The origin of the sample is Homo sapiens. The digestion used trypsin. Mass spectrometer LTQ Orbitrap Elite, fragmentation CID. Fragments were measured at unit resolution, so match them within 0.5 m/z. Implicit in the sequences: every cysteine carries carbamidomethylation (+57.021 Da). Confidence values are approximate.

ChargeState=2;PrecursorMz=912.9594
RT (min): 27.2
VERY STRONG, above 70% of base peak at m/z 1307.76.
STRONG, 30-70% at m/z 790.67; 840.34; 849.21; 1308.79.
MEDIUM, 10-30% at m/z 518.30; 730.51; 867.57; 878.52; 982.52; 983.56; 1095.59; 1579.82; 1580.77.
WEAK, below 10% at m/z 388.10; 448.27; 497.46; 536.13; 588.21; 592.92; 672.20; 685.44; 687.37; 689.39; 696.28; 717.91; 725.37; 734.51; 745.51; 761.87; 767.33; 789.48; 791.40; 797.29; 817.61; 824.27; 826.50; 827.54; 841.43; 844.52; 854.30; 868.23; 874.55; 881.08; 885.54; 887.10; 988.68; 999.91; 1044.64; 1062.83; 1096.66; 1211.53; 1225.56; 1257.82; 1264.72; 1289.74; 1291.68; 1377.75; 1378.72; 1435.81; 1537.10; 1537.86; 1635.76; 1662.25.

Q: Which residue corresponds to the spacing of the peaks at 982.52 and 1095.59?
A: A gap of 113.07 fits leucine or isoleucine (L/I), residue mass 113.08.

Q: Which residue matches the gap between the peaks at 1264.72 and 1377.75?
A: Observed 113.03, residue mass 113.08, matched to leucine or isoleucine (L/I).

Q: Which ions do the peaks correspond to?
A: 518.30 b4, 730.51 b6, 790.67 b14++, 826.50 b7-NH3, 840.34 b15++ or y15-H2O++, 849.21 y15++, 878.52 y8-NH3, 982.52 y9, 1044.64 b9, 1095.59 y10, 1096.66 y10 isotope, 1264.72 b11, 1289.74 y12-H2O, 1307.76 y12, 1308.79 y12 isotope, 1377.75 b12, 1435.81 y13, 1537.10 y14, 1579.82 b14

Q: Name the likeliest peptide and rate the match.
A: KCTKPDLSNGYISDVK (99%)

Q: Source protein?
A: Coagulation factor XIII B chain (F13B, P05160), residues 90 to 105.